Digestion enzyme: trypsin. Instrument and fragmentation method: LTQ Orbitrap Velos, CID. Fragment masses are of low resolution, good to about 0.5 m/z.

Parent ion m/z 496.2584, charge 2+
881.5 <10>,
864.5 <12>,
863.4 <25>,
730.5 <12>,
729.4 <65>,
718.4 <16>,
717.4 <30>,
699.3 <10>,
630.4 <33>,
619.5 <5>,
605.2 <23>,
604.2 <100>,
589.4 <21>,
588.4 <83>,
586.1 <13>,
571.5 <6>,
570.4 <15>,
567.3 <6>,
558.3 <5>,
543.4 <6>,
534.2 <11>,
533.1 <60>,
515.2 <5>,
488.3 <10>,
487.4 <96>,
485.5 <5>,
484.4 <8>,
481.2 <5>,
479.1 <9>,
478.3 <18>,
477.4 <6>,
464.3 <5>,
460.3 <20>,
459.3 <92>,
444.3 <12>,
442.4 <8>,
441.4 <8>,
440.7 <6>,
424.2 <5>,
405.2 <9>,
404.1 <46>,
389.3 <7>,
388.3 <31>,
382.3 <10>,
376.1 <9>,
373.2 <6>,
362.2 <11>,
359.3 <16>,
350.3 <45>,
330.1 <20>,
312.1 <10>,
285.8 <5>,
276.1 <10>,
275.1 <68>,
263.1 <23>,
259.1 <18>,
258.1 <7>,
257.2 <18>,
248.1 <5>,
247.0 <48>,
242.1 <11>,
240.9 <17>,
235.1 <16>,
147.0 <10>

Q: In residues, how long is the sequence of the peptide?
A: Residue count: 8.

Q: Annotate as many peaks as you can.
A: [(147.0, "y1 +K"), (388.3, "y3 +IK"), (459.3, "y4 +A"), (588.4, "y5 +E"), (717.4, "y6 +E"), (359.3, "y6^2+"), (440.7, "y7^2+ +Y"), (404.1, "b3 +(pyro)-QYE"), (533.1, "b4 +E"), (604.2, "b5 +A"), (570.4, "y5-H2O"), (863.4, "y7-NH3"), (515.2, "b4-H2O"), (699.3, "b6-H2O"), (247.0, "a2"), (376.1, "a3"), (257.2, "y2-H2O or b2-H2O"), (275.1, "b2 or y2"), (487.4, "precursor-H2O^2+"), (389.3, "y3 M+1"), (405.2, "b3 M+1"), (460.3, "y4 M+1"), (534.2, "b4 M+1"), (571.5, "y5-H2O M+1"), (589.4, "y5 M+1"), (605.2, "b5 M+1"), (718.4, "y6 M+1"), (864.5, "y7-NH3 M+1")]

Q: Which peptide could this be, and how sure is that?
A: (pyro)-QYEEAIKK
Confidence in the match: almost certain, 99%

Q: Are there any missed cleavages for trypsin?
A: 1, after K7.